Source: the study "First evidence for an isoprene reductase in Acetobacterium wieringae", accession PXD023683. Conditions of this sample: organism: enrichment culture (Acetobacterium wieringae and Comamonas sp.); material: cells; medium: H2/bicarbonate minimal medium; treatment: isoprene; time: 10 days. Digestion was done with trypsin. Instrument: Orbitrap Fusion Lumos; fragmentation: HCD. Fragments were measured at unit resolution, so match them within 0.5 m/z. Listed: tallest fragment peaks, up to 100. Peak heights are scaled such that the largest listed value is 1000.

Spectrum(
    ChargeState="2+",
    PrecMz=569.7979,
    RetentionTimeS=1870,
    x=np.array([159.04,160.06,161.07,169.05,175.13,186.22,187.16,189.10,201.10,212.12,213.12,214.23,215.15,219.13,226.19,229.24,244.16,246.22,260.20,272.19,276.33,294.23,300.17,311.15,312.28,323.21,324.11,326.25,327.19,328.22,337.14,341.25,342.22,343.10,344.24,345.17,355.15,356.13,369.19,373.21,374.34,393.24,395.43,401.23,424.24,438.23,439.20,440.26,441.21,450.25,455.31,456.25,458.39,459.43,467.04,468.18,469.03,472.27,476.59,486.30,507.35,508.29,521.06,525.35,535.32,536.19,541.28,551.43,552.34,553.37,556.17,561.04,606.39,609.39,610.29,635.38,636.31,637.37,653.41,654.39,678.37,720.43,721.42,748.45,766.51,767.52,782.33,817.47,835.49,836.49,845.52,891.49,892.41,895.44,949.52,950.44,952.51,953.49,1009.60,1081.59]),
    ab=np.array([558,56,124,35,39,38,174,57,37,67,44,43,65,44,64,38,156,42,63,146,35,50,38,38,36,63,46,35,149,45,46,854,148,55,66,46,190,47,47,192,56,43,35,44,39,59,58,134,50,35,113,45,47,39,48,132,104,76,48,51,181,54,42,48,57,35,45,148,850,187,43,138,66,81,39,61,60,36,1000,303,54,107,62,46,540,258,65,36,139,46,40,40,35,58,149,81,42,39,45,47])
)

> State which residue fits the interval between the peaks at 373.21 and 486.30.
Gap 113.09: leucine or isoleucine (L/I), residue mass 113.08.

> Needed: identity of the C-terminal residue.
K, that is, lysine.

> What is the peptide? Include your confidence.
EGWITPNPPK
Estimated probability: 99%
Competing matches: n/a

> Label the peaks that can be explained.
169.05,b2-H2O
187.16,b2
226.19,y2-H2O
244.16,y2
323.21,y3-H2O
327.19,y6²⁺
341.25,y3
355.15,b3-H2O
356.13,b3-H2O M+1
373.21,b3
374.34,b3 M+1
455.31,y4
456.25,y4 M+1
468.18,b4-H2O
486.30,b4
535.32,y5-NH3
552.34,y5
553.37,y5 M+1
561.04,prec-H2O²⁺
635.38,y6-H2O
653.41,y6
654.39,y6 M+1
748.45,y7-H2O
766.51,y7
767.52,y7 M+1
895.44,b8
952.51,y8
1009.60,y9

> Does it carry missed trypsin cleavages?
It has none.

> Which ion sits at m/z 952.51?
At m/z 952.51 the ion is y8, which denotes the last 8 residues (WITPNPPK), charge 1+.

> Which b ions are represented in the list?
b2, b3, b4 and b8.